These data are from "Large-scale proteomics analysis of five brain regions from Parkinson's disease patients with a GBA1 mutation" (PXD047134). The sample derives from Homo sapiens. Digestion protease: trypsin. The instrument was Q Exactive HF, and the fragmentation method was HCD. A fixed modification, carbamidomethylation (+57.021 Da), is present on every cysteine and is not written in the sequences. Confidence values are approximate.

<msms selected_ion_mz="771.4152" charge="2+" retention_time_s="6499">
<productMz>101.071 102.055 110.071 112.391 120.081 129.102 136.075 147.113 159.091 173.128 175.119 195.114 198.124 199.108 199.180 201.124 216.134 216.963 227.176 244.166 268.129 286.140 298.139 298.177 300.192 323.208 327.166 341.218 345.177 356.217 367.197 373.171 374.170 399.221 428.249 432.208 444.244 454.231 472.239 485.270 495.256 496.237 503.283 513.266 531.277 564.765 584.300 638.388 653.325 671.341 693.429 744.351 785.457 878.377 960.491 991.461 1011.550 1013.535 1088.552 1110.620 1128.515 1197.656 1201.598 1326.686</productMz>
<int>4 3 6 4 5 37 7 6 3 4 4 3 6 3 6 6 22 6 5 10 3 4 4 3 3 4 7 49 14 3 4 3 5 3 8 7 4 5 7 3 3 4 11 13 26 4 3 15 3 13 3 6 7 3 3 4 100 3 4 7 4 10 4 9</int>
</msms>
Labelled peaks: 147.113 [y1], 244.166 [y2], 341.218 [y3], 428.249 [y4], 638.388 [y6], 785.457 [y7], 1011.550 [y9], 1110.620 [y10], 1197.656 [y11], 1326.686 [y12], 216.134 [b2], 345.177 [b3], 432.208 [b4], 531.277 [b5], 129.102 [y1-H2O], 323.208 [y3-H2O], 198.124 [b2-H2O], 199.108 [b2-NH3], 327.166 [b3-H2O], 513.266 [b5-H2O], 503.283 [a5], 173.128 [int LS-CO], 195.114 [int PP], 201.124 [int LS], 298.177 [int PLS], 374.170 [int PEF], 444.244 [int KESV], 671.341 [int PEFPLS], 102.055 [imm E], 120.081 [imm F]
Putative peptide: SKESVPEFPLSPPK
Estimated confidence: very strong
Modifications: none; Molecular formula: C71H112N16O22; Explained intensity: 75%; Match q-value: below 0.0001; Organism: Homo sapiens; Precursor neutral mass: 1540.816 Da; Residues whose order the peaks leave open: S1-K2, P6-E7, P9-L10